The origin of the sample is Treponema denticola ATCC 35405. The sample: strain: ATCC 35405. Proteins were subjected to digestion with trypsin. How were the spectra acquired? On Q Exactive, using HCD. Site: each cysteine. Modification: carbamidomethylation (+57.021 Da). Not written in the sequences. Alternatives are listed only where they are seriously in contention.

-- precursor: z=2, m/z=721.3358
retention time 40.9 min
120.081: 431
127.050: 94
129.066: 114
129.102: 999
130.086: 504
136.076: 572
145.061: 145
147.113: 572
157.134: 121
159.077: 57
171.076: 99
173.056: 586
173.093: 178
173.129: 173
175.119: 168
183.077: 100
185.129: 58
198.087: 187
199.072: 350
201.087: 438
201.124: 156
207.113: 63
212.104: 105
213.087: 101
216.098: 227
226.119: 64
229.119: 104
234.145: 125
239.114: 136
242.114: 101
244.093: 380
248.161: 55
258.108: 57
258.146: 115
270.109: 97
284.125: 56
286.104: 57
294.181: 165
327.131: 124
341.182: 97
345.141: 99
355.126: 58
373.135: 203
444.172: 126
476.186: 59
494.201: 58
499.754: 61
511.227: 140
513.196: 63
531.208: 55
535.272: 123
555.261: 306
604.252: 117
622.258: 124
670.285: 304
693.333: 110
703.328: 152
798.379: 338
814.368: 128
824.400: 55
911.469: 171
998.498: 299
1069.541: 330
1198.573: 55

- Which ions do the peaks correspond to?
  147.113 y1 +K; 294.181 y2 +F; 555.261 y4 +CT; 670.285 y5 +D; 798.379 y6 +K; 911.469 y7 +I; 998.498 y8 +S; 499.754 y8++; 1069.541 y9 +A; 535.272 y9++; 1198.573 y10 +E; 173.056 b2 +N[Deamidated]G; 244.093 b3 +A; 373.135 b4 +E; 444.172 b5 +A; 531.208 b6 +S; 129.102 y1-H2O; 130.086 y1-NH3; 355.126 b4-H2O; 513.196 b6-H2O; 145.061 a2; 216.098 a3; 345.141 a4; 129.066 internal GA; 159.077 internal AS; 173.093 internal AE-CO; 173.129 internal SI-CO; 183.077 internal AE-H2O; 201.087 internal AE; 201.124 internal SI; 258.108 internal GAE; 120.081 imm. F

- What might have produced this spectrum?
  N[Deamidated]GAEASIKDCTFK, 98%

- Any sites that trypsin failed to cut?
  Uncut after K8; total 1.

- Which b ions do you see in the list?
  b2, b3, b4, b5 and b6.

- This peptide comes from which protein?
  Right handed beta helix domain-containing protein (TDE_2313, Q73KA6), residues 619 to 631.